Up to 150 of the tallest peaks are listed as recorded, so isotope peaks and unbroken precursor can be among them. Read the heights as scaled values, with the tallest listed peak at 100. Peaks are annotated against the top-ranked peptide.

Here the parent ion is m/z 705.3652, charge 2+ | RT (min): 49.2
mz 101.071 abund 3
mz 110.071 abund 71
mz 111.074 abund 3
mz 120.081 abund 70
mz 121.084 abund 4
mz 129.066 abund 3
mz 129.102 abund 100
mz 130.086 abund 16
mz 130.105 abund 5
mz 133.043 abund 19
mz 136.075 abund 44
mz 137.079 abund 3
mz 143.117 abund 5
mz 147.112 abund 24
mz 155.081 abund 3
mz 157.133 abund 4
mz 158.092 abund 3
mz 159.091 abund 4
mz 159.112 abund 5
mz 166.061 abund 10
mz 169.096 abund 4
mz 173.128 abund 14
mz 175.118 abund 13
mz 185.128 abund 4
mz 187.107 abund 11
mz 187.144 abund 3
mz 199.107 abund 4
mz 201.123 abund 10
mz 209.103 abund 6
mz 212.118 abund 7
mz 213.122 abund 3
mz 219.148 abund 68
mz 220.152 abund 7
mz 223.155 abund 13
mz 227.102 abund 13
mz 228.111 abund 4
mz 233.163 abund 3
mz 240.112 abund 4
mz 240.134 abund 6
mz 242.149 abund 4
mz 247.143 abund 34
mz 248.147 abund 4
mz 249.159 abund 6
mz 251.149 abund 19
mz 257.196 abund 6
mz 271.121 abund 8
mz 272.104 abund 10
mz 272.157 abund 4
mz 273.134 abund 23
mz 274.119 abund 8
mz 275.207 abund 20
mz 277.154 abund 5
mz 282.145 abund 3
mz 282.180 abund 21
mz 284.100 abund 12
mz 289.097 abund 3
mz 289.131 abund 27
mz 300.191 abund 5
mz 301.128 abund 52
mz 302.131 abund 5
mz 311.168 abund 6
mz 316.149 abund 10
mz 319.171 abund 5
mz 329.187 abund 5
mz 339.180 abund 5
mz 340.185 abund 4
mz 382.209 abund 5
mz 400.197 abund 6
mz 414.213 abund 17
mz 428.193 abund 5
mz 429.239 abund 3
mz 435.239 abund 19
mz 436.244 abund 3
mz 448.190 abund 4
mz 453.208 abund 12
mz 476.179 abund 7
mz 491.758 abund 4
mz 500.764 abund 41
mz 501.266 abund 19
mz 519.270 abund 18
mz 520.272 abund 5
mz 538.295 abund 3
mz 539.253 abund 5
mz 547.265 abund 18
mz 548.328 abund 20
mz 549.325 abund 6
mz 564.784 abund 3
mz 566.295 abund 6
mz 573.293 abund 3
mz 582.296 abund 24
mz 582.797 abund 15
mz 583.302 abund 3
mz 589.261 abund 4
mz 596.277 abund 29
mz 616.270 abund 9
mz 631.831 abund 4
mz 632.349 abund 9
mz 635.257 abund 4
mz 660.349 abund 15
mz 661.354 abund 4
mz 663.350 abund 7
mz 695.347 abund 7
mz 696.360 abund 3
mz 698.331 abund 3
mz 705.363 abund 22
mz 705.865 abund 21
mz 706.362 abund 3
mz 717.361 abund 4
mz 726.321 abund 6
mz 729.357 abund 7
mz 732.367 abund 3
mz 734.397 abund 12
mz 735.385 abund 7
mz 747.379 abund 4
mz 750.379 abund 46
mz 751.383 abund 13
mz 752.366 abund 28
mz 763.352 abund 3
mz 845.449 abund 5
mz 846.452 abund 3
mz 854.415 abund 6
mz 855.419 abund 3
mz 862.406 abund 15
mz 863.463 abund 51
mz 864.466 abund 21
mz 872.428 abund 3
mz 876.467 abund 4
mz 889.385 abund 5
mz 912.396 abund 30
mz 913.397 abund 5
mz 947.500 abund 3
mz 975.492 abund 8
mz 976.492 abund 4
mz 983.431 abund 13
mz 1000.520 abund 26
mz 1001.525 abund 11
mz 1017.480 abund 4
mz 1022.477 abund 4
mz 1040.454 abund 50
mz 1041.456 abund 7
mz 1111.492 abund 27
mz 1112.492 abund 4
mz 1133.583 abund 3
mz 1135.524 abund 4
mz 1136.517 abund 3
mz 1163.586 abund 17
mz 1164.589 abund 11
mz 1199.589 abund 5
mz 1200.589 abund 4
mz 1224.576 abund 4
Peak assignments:
y1 +K: 147.11
y2 +K: 275.21
y3 +C(+57.02): 435.24
y5 +DL: 663.35
y6 +S: 750.38
y7 +L: 863.46
y8 +H: 1000.52
y8++: 500.76
y9 +Y: 1163.59
y9++: 582.30
y10++ +V: 631.83
b2 +FV: 247.14
b4 +YH: 547.27
b5 +L: 660.35
b6 +S: 747.38
b7 +D: 862.41
b8 +L: 975.49
b9 +C(+57.02): 1135.52
y1-H2O: 129.10
y1-NH3: 130.09
y2-H2O: 257.20
y6-H2O: 732.37
y7-H2O: 845.45
y8-H2O++: 491.76
y9-H2O++: 573.29
a2: 219.15
a3: 382.21
a4: 519.27
a8: 947.50
parent-H2O++: 696.36
parent++: 705.36
LS-CO internal: 173.13
LS internal: 201.12
HL-CO internal: 223.16
HL internal: 251.15
YH-CO internal: 273.13
LC(+57.02) internal: 274.12
C(+57.02)K internal: 289.13
YH internal: 301.13
LSD internal: 316.15
VYH internal: 400.20
YHL internal: 414.21
HLSD internal: 453.21
SDLC(+57.02) internal: 476.18
imm. H: 110.07
imm. F: 120.08
imm. C(cam): 133.04
imm. Y: 136.08
imm. H isotope: 111.07
imm. F isotope: 121.08
y1-H2O isotope: 130.11
imm. Y isotope: 137.08
a2 isotope: 220.15
b2 isotope: 248.15
YH internal isotope: 302.13
y3 isotope: 436.24
y8++ isotope: 501.27
a4 isotope: 520.27
y9++ isotope: 582.80
y9++ 2nd isotope: 583.30
b5 isotope: 661.35
parent++ isotope: 705.87
parent++ 2nd isotope: 706.36
y6 isotope: 751.38
y7-H2O isotope: 846.45
y7 isotope: 864.47
b8 isotope: 976.49
y8 isotope: 1001.53
b9 isotope: 1136.52
y9 isotope: 1164.59
Best match: FVYHLSDLC(+57.02)KK [very strong]
Mods: carbamidomethylation on C9; Calculated mass: 1408.7173 Da; Error: -1.0 ppm; Matched intensity: 67%; Bonds covered: 10 of 10; Protein: Immunoglobulin J chain (JCHAIN, P01591); Residues: 83-93; Neutral mass: 1408.716 Da; Residues the ladder does not order: none
Probably mixed in: VSLAGAC(+57.02)GVGGYGSR [z=2] - y1 175.12, b2 187.11, b3 300.19, y3 319.17, y5 539.25, y6 596.28, y7 695.35, y8 752.37, b10 872.43, y9 912.40, y10 983.43, y11 1040.45, y12 1111.49, y13 1224.58

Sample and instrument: Species in the dataset: Mycobacterium tuberculosis and Homo sapiens. Conditions of this sample: extract: FASP tryptic digest. Cleaved with trypsin. Fragmentation was carried out by HCD, with Q Exactive as the instrument.